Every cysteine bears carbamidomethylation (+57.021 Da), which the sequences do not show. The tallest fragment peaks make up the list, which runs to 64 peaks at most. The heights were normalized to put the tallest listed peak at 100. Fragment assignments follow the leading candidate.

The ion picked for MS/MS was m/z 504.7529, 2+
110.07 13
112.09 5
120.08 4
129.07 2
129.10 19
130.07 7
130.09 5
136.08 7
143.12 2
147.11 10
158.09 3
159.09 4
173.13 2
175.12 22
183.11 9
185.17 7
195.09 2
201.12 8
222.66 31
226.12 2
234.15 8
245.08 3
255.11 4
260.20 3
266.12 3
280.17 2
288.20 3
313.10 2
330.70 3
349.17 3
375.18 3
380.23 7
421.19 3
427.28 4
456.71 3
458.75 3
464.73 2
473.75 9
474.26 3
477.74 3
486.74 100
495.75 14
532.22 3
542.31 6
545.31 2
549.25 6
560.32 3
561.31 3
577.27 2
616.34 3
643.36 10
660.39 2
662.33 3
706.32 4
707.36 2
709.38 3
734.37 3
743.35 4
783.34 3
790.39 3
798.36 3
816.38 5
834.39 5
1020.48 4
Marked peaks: y1 (175.12); y2 (288.20); y5 (560.32); y6 (707.36); b7 (834.39); y1-NH3 (158.09); y5-H2O (542.31); y6-CH4SO (643.36); b7-H2O (816.38); a3 (421.19); precursor-H2O^2+ (495.75); immonium R-NH3 (112.09)
Assignment: [Acetyl]-MKM[Oxidation]ANSLR 90%; else [Acetyl]-M[Oxidation]KMANSLR 5%
Same sequence; the site is what is uncertain.
Modifications: acetylation on the N-terminus and oxidation on M3
Theoretical neutral mass: 1007.4892 Da
Precursor mass error: +2.0 ppm
Matched intensity: 19%
Precursor neutral mass: 1007.491 Da

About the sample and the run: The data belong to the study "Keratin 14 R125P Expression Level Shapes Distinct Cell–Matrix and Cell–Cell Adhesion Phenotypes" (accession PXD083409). The origin of the sample is Homo sapiens. Sample conditions: material: integrin adhesion complexes from keratinocytes; time: 72 h culture; extract: DTBP-crosslinked integrin adhesion complex isolation, in-gel trypsin digestion. The sample was digested using trypsin. Source instrument: Q Exactive HF.